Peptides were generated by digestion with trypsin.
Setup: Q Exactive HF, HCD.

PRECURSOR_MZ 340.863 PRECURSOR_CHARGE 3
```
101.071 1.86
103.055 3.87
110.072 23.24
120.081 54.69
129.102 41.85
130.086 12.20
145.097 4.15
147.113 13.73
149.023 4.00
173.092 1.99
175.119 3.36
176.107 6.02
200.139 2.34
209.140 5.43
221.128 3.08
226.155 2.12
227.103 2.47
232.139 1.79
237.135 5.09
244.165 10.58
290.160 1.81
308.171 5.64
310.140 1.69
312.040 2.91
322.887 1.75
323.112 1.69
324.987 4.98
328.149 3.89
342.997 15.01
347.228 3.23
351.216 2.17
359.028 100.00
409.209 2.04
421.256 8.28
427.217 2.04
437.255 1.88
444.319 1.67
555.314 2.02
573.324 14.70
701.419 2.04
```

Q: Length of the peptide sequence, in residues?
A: Peptide length = 9 residues.

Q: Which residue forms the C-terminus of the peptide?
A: The residue is lysine (K).

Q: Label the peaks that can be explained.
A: 120.08 = Imm-F, 129.10 = y1-H2O, 130.09 = y1-NH3, 147.11 = y1, 221.13 = a2, 310.14 = PET-H2O internal, 328.15 = PET internal, 347.23 = y3, 351.22 = y6++, 427.22 = PETV internal, 437.26 = y8++, 555.31 = y5-H2O, 573.32 = y5, 701.42 = y6

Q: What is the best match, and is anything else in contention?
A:
1. FTAKPETVK 0.99

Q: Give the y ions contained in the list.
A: y1, y3, y5, y6 and y8.

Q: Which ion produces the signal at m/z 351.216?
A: The ion observed at m/z 351.216 is y6++. It represents the last 6 residues (KPETVK), charge 2+.

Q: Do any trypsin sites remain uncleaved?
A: Zero.